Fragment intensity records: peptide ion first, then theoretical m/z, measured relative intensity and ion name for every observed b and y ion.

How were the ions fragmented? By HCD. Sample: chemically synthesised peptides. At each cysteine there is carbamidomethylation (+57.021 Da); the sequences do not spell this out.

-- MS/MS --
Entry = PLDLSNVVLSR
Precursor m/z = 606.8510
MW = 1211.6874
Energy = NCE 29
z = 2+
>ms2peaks
175.119 → 16 = y1
211.144 → 100 = b2
262.151 → 9 = y2
326.171 → 61 = b3
375.235 → 12 = y3
439.255 → 12 = b4
474.303 → 21 = y4
501.783 → 3 = y9^2
526.287 → 8 = b5
573.372 → 8 = y5
640.330 → 8 = b6
687.415 → 19 = y6
739.398 → 9 = b7
774.447 → 47 = y7
838.467 → 4 = b8
887.531 → 21 = y8
1002.558 → 97 = y9
1115.642 → 20 = y10

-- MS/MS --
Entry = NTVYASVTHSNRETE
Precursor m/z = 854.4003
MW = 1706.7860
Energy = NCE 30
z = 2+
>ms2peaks
148.060 → 3 = y1
216.098 → 80 = b2
249.108 → 3 = y2
315.166 → 69 = b3
436.696 → 6 = y7^2
478.230 → 26 = b4
487.220 → 4 = y8^2
534.252 → 6 = y4
549.267 → 14 = b5
580.271 → 13 = y10^2
615.789 → 23 = y11^2
636.299 → 5 = b6
648.295 → 16 = y5
665.829 → 7 = b12^2
697.321 → 66 = y12^2
730.350 → 13 = b13^2
735.327 → 41 = y6
746.855 → 40 = y13^2
780.874 → 18 = b14^2
797.379 → 21 = y14^2
836.415 → 15 = b8
872.386 → 55 = y7
973.433 → 100 = y8
1072.502 → 34 = y9
1159.534 → 92 = y10
1230.571 → 79 = y11
1393.634 → 98 = y12
1492.703 → 13 = y13

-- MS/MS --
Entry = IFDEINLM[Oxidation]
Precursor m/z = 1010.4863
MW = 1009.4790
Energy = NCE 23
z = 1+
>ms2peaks
166.053 → 10 = y1
261.160 → 2 = b2
279.137 → 11 = y2
376.187 → 3 = b3
393.180 → 70 = y3
505.229 → 42 = b4
506.264 → 25 = y4
618.313 → 37 = b5
635.307 → 6 = y5
732.356 → 78 = b6
750.334 → 10 = y6
845.440 → 100 = b7
897.402 → 2 = y7